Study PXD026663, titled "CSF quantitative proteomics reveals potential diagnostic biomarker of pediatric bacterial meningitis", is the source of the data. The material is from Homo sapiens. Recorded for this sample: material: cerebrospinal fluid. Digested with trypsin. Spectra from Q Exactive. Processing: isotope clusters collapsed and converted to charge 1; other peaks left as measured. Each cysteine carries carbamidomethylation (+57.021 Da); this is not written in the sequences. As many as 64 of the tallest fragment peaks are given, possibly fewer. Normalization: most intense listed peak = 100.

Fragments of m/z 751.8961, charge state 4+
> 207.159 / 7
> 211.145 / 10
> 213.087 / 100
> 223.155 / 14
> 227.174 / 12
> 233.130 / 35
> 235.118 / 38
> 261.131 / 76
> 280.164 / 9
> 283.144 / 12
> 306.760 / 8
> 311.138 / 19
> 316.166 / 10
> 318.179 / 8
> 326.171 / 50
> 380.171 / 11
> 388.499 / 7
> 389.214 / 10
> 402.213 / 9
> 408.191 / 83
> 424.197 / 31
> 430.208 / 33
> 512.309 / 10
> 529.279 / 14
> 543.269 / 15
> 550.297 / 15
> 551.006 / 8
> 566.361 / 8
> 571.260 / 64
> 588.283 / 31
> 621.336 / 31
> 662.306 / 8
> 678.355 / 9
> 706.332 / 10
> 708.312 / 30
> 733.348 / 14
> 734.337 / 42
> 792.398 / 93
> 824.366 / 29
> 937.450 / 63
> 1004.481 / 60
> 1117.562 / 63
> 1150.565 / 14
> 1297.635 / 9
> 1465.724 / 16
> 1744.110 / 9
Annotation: [(792.398, "b8"), (1117.562, "b11"), (937.450, "y10"), (1004.481, "b10"), (326.171, "PDL internal"), (430.208, "PAFN internal"), (621.336, "b6"), (824.366, "y9"), (1465.724, "y15"), (550.297, "b5"), (529.279, "PAFNV internal"), (223.155, "a2"), (1150.565, "y12"), (380.171, "HAGN internal"), (316.166, "PAF internal"), (389.214, "y4"), (678.355, "b7"), (1297.635, "y13"), (318.179, "y3")]
Putative peptide: HIADLAGNPDLILPVPAFNVIN[Ammonia-loss]GGSHAGNK (very weak)